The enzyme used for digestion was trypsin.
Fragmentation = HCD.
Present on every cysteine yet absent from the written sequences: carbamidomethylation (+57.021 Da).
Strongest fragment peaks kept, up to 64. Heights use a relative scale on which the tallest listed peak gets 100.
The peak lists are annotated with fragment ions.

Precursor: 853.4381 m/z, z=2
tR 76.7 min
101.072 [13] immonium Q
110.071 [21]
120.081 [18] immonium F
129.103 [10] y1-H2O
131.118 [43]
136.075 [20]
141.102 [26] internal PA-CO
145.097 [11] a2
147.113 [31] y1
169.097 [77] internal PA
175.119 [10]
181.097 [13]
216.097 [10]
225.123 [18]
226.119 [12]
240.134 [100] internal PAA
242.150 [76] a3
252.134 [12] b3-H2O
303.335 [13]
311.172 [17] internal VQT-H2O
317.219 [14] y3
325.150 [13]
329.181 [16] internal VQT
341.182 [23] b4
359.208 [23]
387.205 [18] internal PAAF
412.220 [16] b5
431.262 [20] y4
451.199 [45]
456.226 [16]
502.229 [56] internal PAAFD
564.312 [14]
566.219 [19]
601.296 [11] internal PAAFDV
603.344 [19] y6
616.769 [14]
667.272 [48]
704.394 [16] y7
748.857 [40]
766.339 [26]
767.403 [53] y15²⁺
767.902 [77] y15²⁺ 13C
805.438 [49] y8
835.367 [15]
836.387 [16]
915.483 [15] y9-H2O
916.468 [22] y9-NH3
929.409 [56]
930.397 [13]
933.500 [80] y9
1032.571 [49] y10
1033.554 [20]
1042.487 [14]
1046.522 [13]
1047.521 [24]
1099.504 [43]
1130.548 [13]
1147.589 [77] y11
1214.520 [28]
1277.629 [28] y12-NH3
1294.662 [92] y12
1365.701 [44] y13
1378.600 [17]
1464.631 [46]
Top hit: ATPAAFDVQTTTANGIK
P(correct): 99%
Modifications: none
Calculated monoisotopic mass: 1704.8683 Da
Precursor mass error: -3.9 ppm
Share of listed intensity explained: 62%
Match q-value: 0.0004
Observed mass: 1704.862 Da
Order taken from the database: A1-T2, P3-A4, T12-A13, G15-I16